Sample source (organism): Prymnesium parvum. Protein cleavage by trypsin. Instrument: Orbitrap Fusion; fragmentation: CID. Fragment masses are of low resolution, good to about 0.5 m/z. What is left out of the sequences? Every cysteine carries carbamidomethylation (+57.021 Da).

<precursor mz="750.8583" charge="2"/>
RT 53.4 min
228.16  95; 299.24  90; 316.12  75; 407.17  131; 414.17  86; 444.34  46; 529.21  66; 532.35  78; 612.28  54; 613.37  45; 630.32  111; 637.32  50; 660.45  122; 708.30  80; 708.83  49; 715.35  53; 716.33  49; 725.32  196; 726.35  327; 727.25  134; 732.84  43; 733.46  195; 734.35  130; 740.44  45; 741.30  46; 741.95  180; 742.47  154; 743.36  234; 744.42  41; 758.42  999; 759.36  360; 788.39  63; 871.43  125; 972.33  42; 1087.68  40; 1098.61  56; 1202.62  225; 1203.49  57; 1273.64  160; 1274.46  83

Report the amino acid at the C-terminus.
The residue is lysine (K).

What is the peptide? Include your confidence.
1. NLADDTLPEEQQK (99%)

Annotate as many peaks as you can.
- 532.35: y4+
- 758.42: y6+
- 871.43: y7+
- 1087.68: y9+
- 1202.62: y10+
- 1273.64: y11+
- 637.32: y11++
- 228.16: b2+
- 299.24: b3+
- 414.17: b4+
- 529.21: b5+
- 630.32: b6+
- 743.36: b7+
- 1098.61: b10+
- 740.44: y6-H2O+
- 741.30: y6-NH3+
- 612.28: b6-H2O+
- 725.32: b7-H2O+
- 726.35: b7-NH3+
- 715.35: a7+
- 741.95: precursor-H2O++
- 727.25: b7-NH3+ M+1
- 744.42: b7+ M+1
- 759.36: y6+ M+1
- 1203.49: y10+ M+1
- 1274.46: y11+ M+1

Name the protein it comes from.
Malonyl-CoA:ACP transacylase (MAT) domain-containing protein (AB1Y20_004610, A0AB34IYK4), residues 55 to 67.